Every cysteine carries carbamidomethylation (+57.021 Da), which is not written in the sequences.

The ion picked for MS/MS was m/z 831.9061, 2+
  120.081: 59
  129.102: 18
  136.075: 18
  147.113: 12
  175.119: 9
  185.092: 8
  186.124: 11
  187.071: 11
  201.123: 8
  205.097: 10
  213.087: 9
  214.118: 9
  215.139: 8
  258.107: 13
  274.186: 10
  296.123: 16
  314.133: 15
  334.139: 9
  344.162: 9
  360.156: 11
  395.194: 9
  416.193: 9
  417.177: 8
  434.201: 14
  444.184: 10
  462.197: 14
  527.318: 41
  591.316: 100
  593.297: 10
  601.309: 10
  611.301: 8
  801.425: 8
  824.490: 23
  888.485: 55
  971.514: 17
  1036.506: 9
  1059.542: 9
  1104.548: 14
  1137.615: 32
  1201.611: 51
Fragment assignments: [(120.081, "imm. F"), (129.102, "y1-H2O"), (147.113, "y1"), (185.092, "PS internal"), (187.071, "GE internal"), (201.123, "SI internal"), (205.097, "GF internal"), (296.123, "EPS-H2O internal"), (314.133, "EPS internal"), (334.139, "FGE internal"), (344.162, "PVM(+15.99) internal"), (395.194, "y3"), (434.201, "a5"), (444.184, "b5-H2O"), (462.197, "b5"), (527.318, "y5-CH4SO"), (591.316, "y5"), (601.309, "y11^2"), (611.301, "PSEPSI internal"), (824.490, "y8-CH4SO"), (888.485, "y8"), (1137.615, "y11-CH4SO"), (1201.611, "y11")]
First choice: AGFGEPSEPSIPVM(+15.99)TK
Probability: 90%
Modifications: oxidation on M14 | Calculated mass: 1661.7971 Da | Intensity explained: 75% | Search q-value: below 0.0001 | Neutral mass: 1661.798 Da | Stretches of unproven order: A1-E5, P6-E8, P9-I11, P12-V13, M14-T15

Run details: The specimen is from Danio rerio. The sample: material: whole brain homogenate. Peptides were produced with trypsin as the protease. The experiment used Q Exactive as its mass spectrometer.